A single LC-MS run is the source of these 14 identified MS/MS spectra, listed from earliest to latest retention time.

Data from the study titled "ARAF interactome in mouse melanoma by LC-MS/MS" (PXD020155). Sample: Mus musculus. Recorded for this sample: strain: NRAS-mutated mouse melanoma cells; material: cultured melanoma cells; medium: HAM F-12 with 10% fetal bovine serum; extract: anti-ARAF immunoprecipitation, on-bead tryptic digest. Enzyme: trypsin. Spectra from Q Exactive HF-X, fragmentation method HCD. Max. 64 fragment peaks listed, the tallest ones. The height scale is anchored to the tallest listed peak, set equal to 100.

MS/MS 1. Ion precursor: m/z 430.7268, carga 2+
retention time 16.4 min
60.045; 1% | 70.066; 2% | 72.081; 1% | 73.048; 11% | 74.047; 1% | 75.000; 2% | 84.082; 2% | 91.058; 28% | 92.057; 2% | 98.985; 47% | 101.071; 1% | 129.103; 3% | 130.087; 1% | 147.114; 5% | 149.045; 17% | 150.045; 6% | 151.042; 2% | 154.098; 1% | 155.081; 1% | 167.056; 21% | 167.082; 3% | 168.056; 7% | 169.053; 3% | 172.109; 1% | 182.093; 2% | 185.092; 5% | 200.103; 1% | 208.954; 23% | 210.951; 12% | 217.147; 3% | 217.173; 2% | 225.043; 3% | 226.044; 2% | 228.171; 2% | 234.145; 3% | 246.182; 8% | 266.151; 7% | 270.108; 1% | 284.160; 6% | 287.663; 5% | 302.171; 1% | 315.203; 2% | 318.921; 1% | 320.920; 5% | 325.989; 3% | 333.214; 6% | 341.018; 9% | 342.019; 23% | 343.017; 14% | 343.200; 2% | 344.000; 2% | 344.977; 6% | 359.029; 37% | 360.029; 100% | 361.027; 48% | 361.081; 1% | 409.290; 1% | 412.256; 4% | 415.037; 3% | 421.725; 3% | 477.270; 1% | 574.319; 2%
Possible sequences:
* QASPGSVSK, probable
Precursor mass error: -1.0 ppm
Backbone bonds with an ion: 6 of 8
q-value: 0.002
Taxon: Mus musculus
Neutral mass: 859.439 Da
Order not fixed by the main ion series: Q1-A2, G5-S6
Annotated peaks: 147.114 -> y1 | 234.145 -> y2 | 333.214 -> y3 | 477.270 -> y5 | 574.319 -> y6 | 287.663 -> y6++ | 200.103 -> b2 | 129.103 -> y1-H2O | 130.087 -> y1-NH3 | 315.203 -> y3-H2O | 182.093 -> b2-H2O | 270.108 -> b3-NH3 | 101.071 -> a1 | 172.109 -> a2 | 421.725 -> precursor-H2O++ | 60.045 -> Imm-S | 70.066 -> Imm-P | 72.081 -> Imm-V | 84.082 -> Imm-K-NH3

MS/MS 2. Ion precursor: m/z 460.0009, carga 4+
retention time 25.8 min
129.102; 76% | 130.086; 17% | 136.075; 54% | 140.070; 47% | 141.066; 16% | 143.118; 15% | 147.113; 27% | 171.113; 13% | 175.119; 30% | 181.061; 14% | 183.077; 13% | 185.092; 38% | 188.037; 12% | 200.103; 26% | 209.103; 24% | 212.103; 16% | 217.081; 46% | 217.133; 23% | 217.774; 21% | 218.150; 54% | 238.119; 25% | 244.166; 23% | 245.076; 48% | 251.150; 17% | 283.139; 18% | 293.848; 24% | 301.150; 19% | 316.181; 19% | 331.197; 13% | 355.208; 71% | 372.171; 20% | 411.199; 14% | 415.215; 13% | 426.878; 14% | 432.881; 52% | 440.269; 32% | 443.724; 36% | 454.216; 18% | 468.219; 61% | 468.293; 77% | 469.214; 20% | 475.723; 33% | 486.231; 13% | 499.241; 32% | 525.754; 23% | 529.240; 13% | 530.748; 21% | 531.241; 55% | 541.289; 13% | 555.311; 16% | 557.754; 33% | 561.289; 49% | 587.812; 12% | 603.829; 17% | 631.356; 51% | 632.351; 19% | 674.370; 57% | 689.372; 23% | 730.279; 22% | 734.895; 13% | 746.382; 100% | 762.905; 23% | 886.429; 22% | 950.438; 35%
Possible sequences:
* KSPFNGPTEPRPPTRR, probable
Precursor mass error: -0.5 ppm
Backbone bonds with an ion: 8 of 15
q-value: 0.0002
Taxon: Mus musculus
Neutral mass: 1835.974 Da
Order not fixed by the main ion series: K1-S2, G6-P7, P10-R15
Annotated peaks: 175.119 -> y1 | 440.269 -> y7++ | 293.848 -> y7+++ | 555.311 -> y9++ | 632.351 -> y11++ | 689.372 -> y12++ | 762.905 -> y13++ | 541.289 -> y14+++ | 415.215 -> b8++
Apparently also in the isolation window: QTAQGM(+15.99)DYLHAK, 3+, precursor 460.22. Ions: 147.113 -> y1 | 218.150 -> y2 | 301.150 -> b3 | 355.208 -> y3 | 468.293 -> y4 | 486.231 -> b5 | 631.356 -> y5 | 746.382 -> y6 | 950.438 -> y8

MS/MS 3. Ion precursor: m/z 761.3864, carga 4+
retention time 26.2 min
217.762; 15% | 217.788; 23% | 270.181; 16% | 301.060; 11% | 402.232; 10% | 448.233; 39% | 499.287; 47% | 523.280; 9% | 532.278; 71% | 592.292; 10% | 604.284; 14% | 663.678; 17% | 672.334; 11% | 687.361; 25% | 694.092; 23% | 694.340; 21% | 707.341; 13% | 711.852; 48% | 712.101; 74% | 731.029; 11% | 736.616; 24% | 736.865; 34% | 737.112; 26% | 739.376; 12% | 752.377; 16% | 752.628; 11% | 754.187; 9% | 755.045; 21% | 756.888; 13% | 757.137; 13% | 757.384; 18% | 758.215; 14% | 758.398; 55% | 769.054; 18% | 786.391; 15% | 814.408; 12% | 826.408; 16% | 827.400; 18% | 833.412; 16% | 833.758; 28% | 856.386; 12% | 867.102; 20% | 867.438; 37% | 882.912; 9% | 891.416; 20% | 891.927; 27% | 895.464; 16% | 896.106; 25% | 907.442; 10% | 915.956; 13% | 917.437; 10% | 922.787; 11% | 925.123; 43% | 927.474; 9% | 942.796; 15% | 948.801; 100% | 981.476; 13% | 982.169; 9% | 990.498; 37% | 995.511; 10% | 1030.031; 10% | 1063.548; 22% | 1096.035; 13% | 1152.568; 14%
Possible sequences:
* VVASSTGHLSDSSRGPPTKDPAHASTPPGTK, confident
Precursor mass error: -0.0 ppm
Backbone bonds with an ion: 16 of 30
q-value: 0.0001
Neutral mass: 3041.516 Da
Order not fixed by the main ion series: S10-D11, S12-D20, P21-A22, S25-T26, P28-K31
Annotated peaks: 402.232 -> y4 | 499.287 -> y5 | 687.361 -> y7 | 758.398 -> y8 | 895.464 -> y9 | 448.233 -> y9++ | 1063.548 -> y11 | 532.278 -> y11++ | 663.678 -> y20+++ | 1096.035 -> y22++ | 731.029 -> y22+++ | 1152.568 -> y23++ | 814.408 -> y24+++ | 833.412 -> y25+++ | 867.102 -> y26+++ | 896.106 -> y27+++ | 925.123 -> y28+++ | 694.092 -> y28++++ | 948.801 -> y29+++ | 711.852 -> y29++++ | 736.616 -> y30++++ | 270.181 -> b3 | 739.376 -> b8 | 990.498 -> b20++ | 523.280 -> y11-H2O++ | 981.476 -> b20-H2O++ | 1030.031 -> b21-H2O++ | 756.888 -> precursor-H2O++++ | 757.137 -> precursor-NH3++++ | 694.340 -> y28++++ iso1 | 712.101 -> y29++++ iso1 | 736.865 -> y30++++ iso1 | 737.112 -> y30++++ iso2 | 757.384 -> precursor-NH3++++ iso1 | 867.438 -> y26+++ iso1

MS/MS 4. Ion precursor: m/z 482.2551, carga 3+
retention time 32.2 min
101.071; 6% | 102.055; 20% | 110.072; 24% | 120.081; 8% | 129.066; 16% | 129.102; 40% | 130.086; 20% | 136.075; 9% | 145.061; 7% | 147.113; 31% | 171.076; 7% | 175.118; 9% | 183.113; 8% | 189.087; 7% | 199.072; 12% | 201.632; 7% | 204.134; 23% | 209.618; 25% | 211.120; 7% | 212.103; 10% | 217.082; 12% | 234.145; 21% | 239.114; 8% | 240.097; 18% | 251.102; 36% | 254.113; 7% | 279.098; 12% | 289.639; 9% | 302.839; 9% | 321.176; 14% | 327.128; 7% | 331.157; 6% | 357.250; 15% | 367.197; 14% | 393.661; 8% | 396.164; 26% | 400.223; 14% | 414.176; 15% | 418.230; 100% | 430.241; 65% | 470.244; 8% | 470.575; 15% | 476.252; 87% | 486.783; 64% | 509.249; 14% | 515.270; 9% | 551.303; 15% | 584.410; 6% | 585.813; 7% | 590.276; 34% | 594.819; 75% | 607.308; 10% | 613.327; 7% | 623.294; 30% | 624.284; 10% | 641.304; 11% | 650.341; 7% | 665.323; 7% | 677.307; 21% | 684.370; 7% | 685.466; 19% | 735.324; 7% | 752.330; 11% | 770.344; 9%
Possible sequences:
* QQSEISAAVERAR, confident
Precursor mass error: +0.3 ppm
Backbone bonds with an ion: 6 of 12
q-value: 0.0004
Taxon: Mus musculus
Neutral mass: 1443.743 Da
Order not fixed by the main ion series: S6-E10, R11-A12
Annotated peaks: 175.118 -> y1 | 201.632 -> y3++ | 430.241 -> y8++ | 486.783 -> y9++ | 551.303 -> y10++ | 594.819 -> y11++ | 585.813 -> y11-H2O++ | 650.341 -> y12-NH3++ | 239.114 -> b2-H2O | 240.097 -> b2-NH3 | 327.128 -> b3-NH3 | 101.071 -> a1 | 476.252 -> precursor-H2O+++ | 102.055 -> Imm-E
Apparently also in the isolation window: EFHLNESGDPSSK, 3+, precursor 482.89. Ions: 147.113 -> y1 | 234.145 -> y2 | 321.176 -> y3 | 414.176 -> b3 | 418.230 -> y4 | 590.276 -> y6 | 641.304 -> b5 | 677.307 -> y7 | 770.344 -> b6

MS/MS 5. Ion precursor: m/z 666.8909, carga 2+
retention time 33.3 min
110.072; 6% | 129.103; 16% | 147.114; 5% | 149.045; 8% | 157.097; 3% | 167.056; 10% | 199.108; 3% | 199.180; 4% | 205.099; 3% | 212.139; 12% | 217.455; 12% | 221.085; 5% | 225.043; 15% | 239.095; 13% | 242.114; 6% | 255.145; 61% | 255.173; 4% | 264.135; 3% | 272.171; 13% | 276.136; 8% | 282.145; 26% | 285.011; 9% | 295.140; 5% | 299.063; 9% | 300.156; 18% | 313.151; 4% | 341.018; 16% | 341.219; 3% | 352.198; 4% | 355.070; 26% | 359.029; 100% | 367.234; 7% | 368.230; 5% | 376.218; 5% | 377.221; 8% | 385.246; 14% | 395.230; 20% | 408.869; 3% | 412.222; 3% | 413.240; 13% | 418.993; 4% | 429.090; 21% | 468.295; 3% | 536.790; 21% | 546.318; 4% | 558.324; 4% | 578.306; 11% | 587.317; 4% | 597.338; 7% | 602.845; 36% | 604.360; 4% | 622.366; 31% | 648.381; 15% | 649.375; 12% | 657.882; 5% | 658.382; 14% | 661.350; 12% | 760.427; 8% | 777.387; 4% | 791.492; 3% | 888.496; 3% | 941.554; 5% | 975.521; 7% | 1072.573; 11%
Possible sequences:
* GFAVVEIRSRAK, probable
Precursor mass error: -0.1 ppm
Backbone bonds with an ion: 4 of 11
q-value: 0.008
Taxon: Mus musculus
Neutral mass: 1331.767 Da
Order not fixed by the main ion series: G1-F2, V4-R10
Annotated peaks: 147.114 -> y1 | 205.099 -> b2 | 276.136 -> b3 | 558.324 -> b10++ | 129.103 -> y1-H2O | 941.554 -> y8-NH3 | 657.882 -> precursor-H2O++ | 658.382 -> precursor-NH3++

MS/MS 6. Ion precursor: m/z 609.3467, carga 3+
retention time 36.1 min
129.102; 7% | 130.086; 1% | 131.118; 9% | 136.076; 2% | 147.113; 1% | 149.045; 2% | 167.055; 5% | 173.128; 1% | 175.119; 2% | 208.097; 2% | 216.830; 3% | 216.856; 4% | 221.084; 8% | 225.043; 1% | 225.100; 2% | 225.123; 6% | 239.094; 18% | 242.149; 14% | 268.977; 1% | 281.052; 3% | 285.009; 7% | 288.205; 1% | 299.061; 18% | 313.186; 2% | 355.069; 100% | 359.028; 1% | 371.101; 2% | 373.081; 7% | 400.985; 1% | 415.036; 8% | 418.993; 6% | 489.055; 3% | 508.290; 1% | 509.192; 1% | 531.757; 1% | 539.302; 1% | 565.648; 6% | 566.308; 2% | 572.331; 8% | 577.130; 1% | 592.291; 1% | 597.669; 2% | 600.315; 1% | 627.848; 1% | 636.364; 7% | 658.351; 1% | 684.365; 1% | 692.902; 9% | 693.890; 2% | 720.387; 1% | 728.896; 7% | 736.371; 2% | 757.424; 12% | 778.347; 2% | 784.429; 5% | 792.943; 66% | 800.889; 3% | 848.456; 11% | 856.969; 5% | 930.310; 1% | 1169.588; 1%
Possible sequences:
* LQAELQGAVRTNERLK, probable
Precursor mass error: +0.7 ppm
Backbone bonds with an ion: 7 of 15
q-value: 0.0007
Taxon: Mus musculus
Neutral mass: 1825.018 Da
Order not fixed by the main ion series: G7-L15
Annotated peaks: 147.113 -> y1 | 572.331 -> y10++ | 636.364 -> y11++ | 692.902 -> y12++ | 757.424 -> y13++ | 792.943 -> y14++ | 856.969 -> y15++ | 242.149 -> b2 | 313.186 -> b3 | 129.102 -> y1-H2O | 130.086 -> y1-NH3 | 627.848 -> y11-NH3++ | 784.429 -> y14-NH3++ | 848.456 -> y15-NH3++ | 225.123 -> b2-NH3

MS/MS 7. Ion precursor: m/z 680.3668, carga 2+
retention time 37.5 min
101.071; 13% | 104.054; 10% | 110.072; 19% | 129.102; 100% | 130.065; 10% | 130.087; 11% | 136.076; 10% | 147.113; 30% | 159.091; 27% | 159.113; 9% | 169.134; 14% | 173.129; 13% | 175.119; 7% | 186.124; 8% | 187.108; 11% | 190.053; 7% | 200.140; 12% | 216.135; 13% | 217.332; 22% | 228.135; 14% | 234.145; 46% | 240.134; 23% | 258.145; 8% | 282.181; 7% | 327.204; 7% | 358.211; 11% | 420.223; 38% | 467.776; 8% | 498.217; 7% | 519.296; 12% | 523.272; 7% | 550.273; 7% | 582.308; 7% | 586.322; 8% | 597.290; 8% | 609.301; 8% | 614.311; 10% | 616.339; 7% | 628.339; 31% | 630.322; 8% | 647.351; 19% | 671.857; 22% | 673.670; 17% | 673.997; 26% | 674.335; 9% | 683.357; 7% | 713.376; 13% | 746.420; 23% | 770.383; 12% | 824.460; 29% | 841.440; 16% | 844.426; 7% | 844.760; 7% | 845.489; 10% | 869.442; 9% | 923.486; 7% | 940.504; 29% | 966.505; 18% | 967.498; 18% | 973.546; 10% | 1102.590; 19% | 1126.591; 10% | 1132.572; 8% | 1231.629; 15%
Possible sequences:
* KEEQVVQVWSK, confident
Precursor mass error: -0.3 ppm
Backbone bonds with an ion: 10 of 10
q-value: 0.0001
Taxon: Mus musculus
Neutral mass: 1358.719 Da
Order not fixed by the main ion series: none
Annotated peaks: 147.113 -> y1 | 234.145 -> y2 | 420.223 -> y3 | 519.296 -> y4 | 647.351 -> y5 | 746.420 -> y6 | 845.489 -> y7 | 973.546 -> y8 | 1102.590 -> y9 | 1231.629 -> y10 | 258.145 -> b2 | 614.311 -> b5 | 713.376 -> b6 | 841.440 -> b7 | 940.504 -> b8 | 1126.591 -> b9 | 129.102 -> y1-H2O | 130.087 -> y1-NH3 | 216.135 -> y2-H2O | 630.322 -> y5-NH3 | 240.134 -> b2-H2O | 498.217 -> b4-NH3 | 597.290 -> b5-NH3 | 923.486 -> b8-NH3 | 586.322 -> a5 | 671.857 -> precursor-NH3++ | 200.140 -> int QV-CO | 228.135 -> int QV | 327.204 -> int QVV | 101.071 -> Imm-Q | 159.091 -> Imm-W

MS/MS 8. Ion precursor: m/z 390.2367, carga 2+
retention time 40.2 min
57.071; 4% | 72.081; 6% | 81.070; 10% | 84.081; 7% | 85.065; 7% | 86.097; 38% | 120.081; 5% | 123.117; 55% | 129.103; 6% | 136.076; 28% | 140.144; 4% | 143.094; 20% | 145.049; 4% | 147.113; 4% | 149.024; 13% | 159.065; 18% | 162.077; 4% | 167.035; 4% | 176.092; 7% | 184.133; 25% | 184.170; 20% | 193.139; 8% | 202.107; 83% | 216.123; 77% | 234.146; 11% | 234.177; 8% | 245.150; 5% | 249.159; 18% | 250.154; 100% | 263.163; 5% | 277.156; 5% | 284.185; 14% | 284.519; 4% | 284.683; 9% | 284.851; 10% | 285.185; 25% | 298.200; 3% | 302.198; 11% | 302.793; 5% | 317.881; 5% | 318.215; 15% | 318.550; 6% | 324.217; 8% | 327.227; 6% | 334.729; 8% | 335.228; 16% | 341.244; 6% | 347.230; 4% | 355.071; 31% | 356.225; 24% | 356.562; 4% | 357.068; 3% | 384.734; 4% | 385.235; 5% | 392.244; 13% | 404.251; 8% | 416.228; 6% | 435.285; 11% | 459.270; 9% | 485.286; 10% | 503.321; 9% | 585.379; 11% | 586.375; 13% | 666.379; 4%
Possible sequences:
* IYVGLSK, probable
Precursor mass error: -0.1 ppm
Backbone bonds with an ion: 6 of 6
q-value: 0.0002
Taxon: Mus musculus
Neutral mass: 778.459 Da
Order not fixed by the main ion series: none
Annotated peaks: 147.113 -> y1 | 234.146 -> y2 | 347.230 -> y3 | 404.251 -> y4 | 503.321 -> y5 | 666.379 -> y6 | 277.156 -> b2 | 129.103 -> y1-H2O | 249.159 -> a2 | 72.081 -> Imm-V | 84.081 -> Imm-K-NH3 | 86.097 -> Imm-L/I | 136.076 -> Imm-Y

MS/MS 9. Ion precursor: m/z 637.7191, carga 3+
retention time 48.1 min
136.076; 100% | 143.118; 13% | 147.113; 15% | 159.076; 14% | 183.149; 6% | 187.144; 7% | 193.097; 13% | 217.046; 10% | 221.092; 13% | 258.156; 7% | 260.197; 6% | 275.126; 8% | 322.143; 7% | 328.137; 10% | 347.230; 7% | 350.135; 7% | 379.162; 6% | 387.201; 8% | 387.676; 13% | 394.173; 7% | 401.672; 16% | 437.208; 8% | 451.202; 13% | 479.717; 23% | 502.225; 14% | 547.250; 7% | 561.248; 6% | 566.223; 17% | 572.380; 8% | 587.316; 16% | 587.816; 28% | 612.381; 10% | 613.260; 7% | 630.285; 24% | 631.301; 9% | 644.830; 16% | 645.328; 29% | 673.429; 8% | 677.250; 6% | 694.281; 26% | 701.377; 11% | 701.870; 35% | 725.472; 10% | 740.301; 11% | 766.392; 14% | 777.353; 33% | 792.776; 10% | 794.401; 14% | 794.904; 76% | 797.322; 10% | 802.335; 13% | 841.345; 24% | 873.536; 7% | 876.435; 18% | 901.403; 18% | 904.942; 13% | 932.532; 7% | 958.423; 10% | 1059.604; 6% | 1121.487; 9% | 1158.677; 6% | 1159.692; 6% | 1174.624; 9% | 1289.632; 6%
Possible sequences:
* QRITILQNASITPIKSK, probable
Precursor mass error: +2.2 ppm
Backbone bonds with an ion: 6 of 16
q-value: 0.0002
Taxon: Mus musculus
Neutral mass: 1910.135 Da
Order not fixed by the main ion series: Q1-I5, Q7-A9, S10-I11, P13-S16
Annotated peaks: 147.113 -> y1 | 572.380 -> y5 | 673.429 -> y6 | 873.536 -> y8 | 612.381 -> b5 | 725.472 -> b6
Apparently also in the isolation window: HHHENFVGYQDDNLFQDEM(+15.99)R, 4+, precursor 637.52. Ions: 275.126 -> b2 | 451.202 -> y3 | 566.223 -> y4 | 694.281 -> y5 | 802.335 -> b6 | 901.403 -> b7 | 1121.487 -> b9

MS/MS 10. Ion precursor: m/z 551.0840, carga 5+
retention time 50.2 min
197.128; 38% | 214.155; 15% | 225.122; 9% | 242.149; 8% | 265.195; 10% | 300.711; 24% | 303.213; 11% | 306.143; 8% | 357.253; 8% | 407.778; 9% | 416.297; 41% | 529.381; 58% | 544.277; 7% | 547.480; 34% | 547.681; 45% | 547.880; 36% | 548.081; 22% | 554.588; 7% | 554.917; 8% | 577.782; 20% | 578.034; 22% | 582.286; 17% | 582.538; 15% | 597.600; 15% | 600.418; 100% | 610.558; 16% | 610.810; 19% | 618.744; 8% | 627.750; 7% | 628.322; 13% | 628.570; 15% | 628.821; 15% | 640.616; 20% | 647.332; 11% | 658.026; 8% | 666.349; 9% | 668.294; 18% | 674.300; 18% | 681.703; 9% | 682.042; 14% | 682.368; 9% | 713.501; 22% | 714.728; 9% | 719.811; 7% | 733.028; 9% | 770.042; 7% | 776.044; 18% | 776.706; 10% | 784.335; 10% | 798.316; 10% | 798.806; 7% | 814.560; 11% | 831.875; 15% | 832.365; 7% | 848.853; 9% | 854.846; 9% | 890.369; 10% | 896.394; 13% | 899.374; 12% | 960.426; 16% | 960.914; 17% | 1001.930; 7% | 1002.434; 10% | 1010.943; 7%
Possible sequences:
* QLALEEQHEREGSGDEETLALLKR, probable
Precursor mass error: +0.0 ppm
Backbone bonds with an ion: 10 of 23
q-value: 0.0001
Taxon: Mus musculus
Neutral mass: 2750.384 Da
Order not fixed by the main ion series: Q1-L2, A3-L4, E6-Q7, H8-E17, K23-R24
Annotated peaks: 303.213 -> y2 | 416.297 -> y3 | 529.381 -> y4 | 265.195 -> y4++ | 600.418 -> y5 | 300.711 -> y5++ | 713.501 -> y6 | 357.253 -> y6++ | 407.778 -> y7++ | 647.332 -> y17+++ | 733.028 -> y19+++ | 776.044 -> y20+++ | 242.149 -> b2 | 225.122 -> b2-NH3 | 831.875 -> b15-NH3++ | 896.394 -> b16-NH3++ | 960.426 -> b17-H2O++ | 960.914 -> b17-NH3++ | 1010.943 -> b18-H2O++ | 214.155 -> a2 | 547.480 -> precursor-H2O^5 | 547.681 -> precursor-NH3^5 | 547.880 -> precursor-NH3^5 iso1 | 548.081 -> precursor-NH3^5 iso2

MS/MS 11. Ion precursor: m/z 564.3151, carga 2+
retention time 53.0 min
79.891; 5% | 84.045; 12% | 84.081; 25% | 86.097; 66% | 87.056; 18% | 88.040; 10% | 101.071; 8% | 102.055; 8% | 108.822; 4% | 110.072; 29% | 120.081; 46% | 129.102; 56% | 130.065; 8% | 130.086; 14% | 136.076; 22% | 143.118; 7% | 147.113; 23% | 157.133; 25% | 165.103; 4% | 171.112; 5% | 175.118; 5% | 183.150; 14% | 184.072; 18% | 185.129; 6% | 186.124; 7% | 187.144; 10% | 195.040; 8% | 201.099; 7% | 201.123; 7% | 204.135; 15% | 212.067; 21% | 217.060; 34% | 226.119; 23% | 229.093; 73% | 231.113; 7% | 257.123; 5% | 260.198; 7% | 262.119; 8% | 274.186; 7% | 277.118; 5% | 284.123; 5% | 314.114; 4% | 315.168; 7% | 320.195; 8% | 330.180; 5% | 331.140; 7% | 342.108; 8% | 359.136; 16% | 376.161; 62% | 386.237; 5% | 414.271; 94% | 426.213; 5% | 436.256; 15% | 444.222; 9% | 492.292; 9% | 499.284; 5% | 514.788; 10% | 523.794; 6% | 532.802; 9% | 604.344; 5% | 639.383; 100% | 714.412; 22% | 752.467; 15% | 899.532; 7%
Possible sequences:
* NNFIPQPIGK, confident
Precursor mass error: +1.9 ppm
Backbone bonds with an ion: 6 of 9
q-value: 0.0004
Taxon: Mus musculus
Neutral mass: 1126.616 Da
Order not fixed by the main ion series: P5-Q6, P7-I8
Annotated peaks: 147.113 -> y1 | 204.135 -> y2 | 414.271 -> y4 | 639.383 -> y6 | 320.195 -> y6++ | 752.467 -> y7 | 899.532 -> y8 | 229.093 -> b2 | 376.161 -> b3 | 129.102 -> y1-H2O | 130.086 -> y1-NH3 | 186.124 -> y2-H2O | 212.067 -> b2-NH3 | 359.136 -> b3-NH3 | 87.056 -> a1 | 201.099 -> a2 | 143.118 -> int IG-CO | 171.112 -> int IG | 226.119 -> int PQ | 262.119 -> int NF | 436.256 -> int IPQP | 84.045 -> Imm-Q-NH3 | 84.081 -> Imm-K-NH3 | 86.097 -> Imm-L/I | 101.071 -> Imm-Q | 120.081 -> Imm-F

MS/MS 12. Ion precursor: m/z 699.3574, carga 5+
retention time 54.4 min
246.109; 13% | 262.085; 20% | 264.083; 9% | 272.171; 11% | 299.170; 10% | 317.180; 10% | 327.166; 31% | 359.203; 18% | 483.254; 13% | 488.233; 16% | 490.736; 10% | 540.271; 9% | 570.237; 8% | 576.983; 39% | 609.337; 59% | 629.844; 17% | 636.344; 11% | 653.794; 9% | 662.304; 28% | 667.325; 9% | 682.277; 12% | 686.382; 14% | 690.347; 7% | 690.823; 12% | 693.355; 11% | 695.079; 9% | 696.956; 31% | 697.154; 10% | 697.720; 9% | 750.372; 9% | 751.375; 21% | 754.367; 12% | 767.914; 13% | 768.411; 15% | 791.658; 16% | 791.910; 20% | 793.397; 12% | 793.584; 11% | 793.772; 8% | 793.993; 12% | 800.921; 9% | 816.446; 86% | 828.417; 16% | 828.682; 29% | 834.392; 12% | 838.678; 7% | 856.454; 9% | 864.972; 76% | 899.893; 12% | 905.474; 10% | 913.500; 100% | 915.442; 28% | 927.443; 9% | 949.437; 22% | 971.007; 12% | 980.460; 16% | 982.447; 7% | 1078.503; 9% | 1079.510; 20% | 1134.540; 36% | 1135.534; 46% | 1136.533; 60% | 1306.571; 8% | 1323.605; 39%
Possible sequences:
* SASVPQEKPSSPEVEDPPPYLSGDELLGRQRK, probable
Precursor mass error: -0.8 ppm
Backbone bonds with an ion: 8 of 31
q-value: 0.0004
Taxon: Mus musculus
Neutral mass: 3491.751 Da
Order not fixed by the main ion series: S1-S3, V4-E15, S22-K32
Annotated peaks: 629.844 -> y11++ | 686.382 -> y12++ | 767.914 -> y13++ | 816.446 -> y14++ | 864.972 -> y15++ | 576.983 -> y15+++ | 913.500 -> y16++ | 609.337 -> y16+++ | 971.007 -> y17++ | 246.109 -> b3 | 834.392 -> b16++ | 856.454 -> y15-NH3++ | 327.166 -> b4-H2O | 483.254 -> int PQEK | 570.237 -> int PEVED | 768.411 -> y13++ iso1

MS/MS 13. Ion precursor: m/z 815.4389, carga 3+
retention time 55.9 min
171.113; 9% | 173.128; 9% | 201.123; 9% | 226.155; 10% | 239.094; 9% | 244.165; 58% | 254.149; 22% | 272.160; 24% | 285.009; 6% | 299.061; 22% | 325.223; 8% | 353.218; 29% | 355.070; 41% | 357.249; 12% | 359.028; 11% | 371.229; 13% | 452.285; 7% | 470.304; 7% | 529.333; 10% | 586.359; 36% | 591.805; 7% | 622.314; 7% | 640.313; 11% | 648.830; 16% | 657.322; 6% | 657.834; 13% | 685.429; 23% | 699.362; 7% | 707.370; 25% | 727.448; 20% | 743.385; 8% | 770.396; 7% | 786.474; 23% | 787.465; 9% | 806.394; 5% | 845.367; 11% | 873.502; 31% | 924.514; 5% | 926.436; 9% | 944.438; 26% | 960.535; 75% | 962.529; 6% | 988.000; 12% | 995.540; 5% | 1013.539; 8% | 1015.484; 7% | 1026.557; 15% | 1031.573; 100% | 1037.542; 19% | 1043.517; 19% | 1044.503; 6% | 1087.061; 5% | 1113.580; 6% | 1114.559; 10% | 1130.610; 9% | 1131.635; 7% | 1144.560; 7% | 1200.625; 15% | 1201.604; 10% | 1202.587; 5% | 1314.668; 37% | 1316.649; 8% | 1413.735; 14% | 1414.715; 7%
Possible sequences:
* GLTVVTRSPDSSNVASSTVGTALPK, confident
Precursor mass error: +1.2 ppm
Backbone bonds with an ion: 18 of 24
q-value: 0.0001
Taxon: Mus musculus
Neutral mass: 2443.295 Da
Order not fixed by the main ion series: G1-L2, T6-R7, S8-D10, T21-A22, P24-K25
Annotated peaks: 244.165 -> y2 | 357.249 -> y3 | 529.333 -> y5 | 586.359 -> y6 | 685.429 -> y7 | 786.474 -> y8 | 873.502 -> y9 | 960.535 -> y10 | 1031.573 -> y11 | 988.000 -> y20++ | 1037.542 -> y21++ | 1087.061 -> y22++ | 171.113 -> b2 | 272.160 -> b3 | 371.229 -> b4 | 470.304 -> b5 | 727.448 -> b7 | 1026.557 -> b10 | 1113.580 -> b11 | 1200.625 -> b12 | 1314.668 -> b13 | 657.834 -> b13++ | 1413.735 -> b14 | 707.370 -> b14++ | 226.155 -> y2-H2O | 254.149 -> b3-H2O | 353.218 -> b4-H2O | 452.285 -> b5-H2O | 591.805 -> b12-H2O++ | 648.830 -> b13-H2O++ | 173.128 -> int TV-CO | 201.123 -> int TV

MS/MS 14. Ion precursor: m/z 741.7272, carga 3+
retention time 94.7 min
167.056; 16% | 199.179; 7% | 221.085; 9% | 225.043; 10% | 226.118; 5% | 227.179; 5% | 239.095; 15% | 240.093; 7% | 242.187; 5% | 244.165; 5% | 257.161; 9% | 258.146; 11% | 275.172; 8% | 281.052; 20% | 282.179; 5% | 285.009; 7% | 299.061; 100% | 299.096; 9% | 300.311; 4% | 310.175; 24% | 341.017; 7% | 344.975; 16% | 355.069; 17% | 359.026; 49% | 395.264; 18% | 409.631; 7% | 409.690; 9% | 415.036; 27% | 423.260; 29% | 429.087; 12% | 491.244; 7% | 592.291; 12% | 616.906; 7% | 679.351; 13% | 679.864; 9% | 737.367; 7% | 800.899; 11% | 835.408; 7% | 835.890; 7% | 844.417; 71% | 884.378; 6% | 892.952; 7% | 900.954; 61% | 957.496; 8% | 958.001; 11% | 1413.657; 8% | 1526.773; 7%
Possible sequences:
* (-17.03)-QVVILSQDSFYRVLTSEQK, probable
Precursor mass error: +0.7 ppm
Backbone bonds with an ion: 8 of 18
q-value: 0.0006
Taxon: Mus musculus
Neutral mass: 2222.160 Da
Order not fixed by the main ion series: Q1-V3, Q7-D8, S9-L14, S16-E17, Q18-K19
Annotated peaks: 275.172 -> y2 | 491.244 -> y4 | 592.291 -> y5 | 679.351 -> y11++ | 800.899 -> y13++ | 844.417 -> y14++ | 900.954 -> y15++ | 957.496 -> y16++ | 310.175 -> b3 | 423.260 -> b4 | 257.161 -> y2-H2O | 258.146 -> y2-NH3 | 835.408 -> y14-H2O++ | 835.890 -> y14-NH3++ | 282.179 -> a3 | 395.264 -> a4 | 958.001 -> y16++ iso1